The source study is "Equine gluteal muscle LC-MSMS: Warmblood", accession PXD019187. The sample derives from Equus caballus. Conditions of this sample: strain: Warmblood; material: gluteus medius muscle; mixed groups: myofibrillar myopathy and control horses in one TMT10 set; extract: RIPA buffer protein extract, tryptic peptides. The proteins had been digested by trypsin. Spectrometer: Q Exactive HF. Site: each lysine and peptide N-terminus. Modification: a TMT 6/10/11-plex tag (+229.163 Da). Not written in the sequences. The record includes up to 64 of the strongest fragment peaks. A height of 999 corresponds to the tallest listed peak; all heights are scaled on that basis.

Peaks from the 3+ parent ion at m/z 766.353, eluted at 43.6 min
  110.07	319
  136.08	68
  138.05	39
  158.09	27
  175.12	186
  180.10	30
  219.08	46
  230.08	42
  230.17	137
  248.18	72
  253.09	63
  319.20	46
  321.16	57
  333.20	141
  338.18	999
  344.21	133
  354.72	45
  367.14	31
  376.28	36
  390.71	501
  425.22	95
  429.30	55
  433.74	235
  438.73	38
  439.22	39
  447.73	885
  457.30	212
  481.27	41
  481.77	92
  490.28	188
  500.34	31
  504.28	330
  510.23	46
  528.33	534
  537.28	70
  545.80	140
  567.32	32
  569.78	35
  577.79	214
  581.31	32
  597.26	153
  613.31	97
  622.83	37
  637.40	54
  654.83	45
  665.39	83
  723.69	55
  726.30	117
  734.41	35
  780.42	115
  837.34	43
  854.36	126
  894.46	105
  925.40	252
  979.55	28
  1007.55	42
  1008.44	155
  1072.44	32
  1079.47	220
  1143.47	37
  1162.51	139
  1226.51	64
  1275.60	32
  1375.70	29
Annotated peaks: y1 at 175.12; y2 at 338.18; y4 at 510.23; y5 at 597.26; y6 at 726.30; y7 at 854.36; y8 at 925.40; y9 at 1072.44; y10 at 1143.47; b1 at 344.21; b2 at 457.30; b3 at 528.33; b4 at 665.39; b4(2+) at 333.20; b5 at 780.42; b5(2+) at 390.71; b6 at 894.46; b6(2+) at 447.73; b7 at 1007.55; b7(2+) at 504.28; b8(2+) at 577.79; b9(2+) at 613.31; y1-17 at 158.09; y2-17 at 321.16; y7-17 at 837.34; y9-64 at 1008.44; y10-64 at 1079.47; y11-64 at 1226.51; b6-18(2+) at 438.73; b6-17(2+) at 439.22; a2 at 429.30; a3 at 500.34; a4 at 637.40; a7 at 979.55; int. M[Oxidation]A at 219.08; int. DN at 230.08; int. HD at 253.09; int. HDN at 367.14; imm(H) at 110.07; imm(Y) at 136.08; whole tag at 230.17
Match: NIAHDNLM[Oxidation]AM[Oxidation]AQESGDYR
Assignment confidence: very strong
Elemental formula: C91[13C]4H150N27[15N]O34S2 | Intensity explained: 81% | Cleavages seen: 16 of 17 | From protein: C4a anaphylatoxin (LOC100059239, A0A9L0R7H5) | Location: 1211-1228 | Protein's organism: Equus caballus